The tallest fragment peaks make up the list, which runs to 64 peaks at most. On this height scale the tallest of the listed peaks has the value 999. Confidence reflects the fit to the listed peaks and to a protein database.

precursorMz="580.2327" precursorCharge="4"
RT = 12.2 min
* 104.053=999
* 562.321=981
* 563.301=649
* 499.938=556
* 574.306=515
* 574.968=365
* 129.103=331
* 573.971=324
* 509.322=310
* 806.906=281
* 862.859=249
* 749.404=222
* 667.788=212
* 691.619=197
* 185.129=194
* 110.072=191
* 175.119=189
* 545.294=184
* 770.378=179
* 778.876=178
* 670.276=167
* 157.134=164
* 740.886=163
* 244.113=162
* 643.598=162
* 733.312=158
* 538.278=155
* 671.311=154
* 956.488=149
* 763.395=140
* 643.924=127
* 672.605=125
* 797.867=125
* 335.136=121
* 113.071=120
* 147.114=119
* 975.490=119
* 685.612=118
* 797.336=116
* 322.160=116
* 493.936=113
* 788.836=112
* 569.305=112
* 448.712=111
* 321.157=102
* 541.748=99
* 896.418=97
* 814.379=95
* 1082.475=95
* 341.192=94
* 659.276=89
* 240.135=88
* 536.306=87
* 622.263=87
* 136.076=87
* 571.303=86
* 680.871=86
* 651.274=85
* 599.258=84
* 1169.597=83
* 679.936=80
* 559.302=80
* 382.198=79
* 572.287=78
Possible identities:
1. GGMGSGM(+15.99)MQMHDGEGPHRGQNM (50%)
2. GGM(+15.99)GSGMMQMHDGEGPHRGQNM (45%)
Source protein: Zinc resistance-associated protein homolog (DVU_3384, Q725P0); Measured neutral mass: 2316.902 Da
Ion assignments, taking the likeliest candidate: 104.053 [Imm-M], 110.072 [Imm-H], 448.712 [y8^2], 541.748 [y10^2], 599.258 [y11^2], 643.598 [y17^3], 659.276 [y12-17^2], 667.788 [y12^2], 672.605 [y18^3], 685.612 [b20^3], 691.619 [y19^3], 733.312 [y13^2], 788.836 [y14-17^2], 797.336 [y14^2], 862.859 [y15^2], 896.418 [y8], 1082.475 [y10]

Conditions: Organisms in this study: Nitratidesulfovibrio vulgaris str. Hildenborough and Methanococcus maripaludis S2. Experimental condition: material: whole cells; medium: CCMA medium, anaerobic, 37 °C; time: stationary phase. Digestion was done with trypsin. Fragmentation: HCD; instrument: Orbitrap Exploris 480.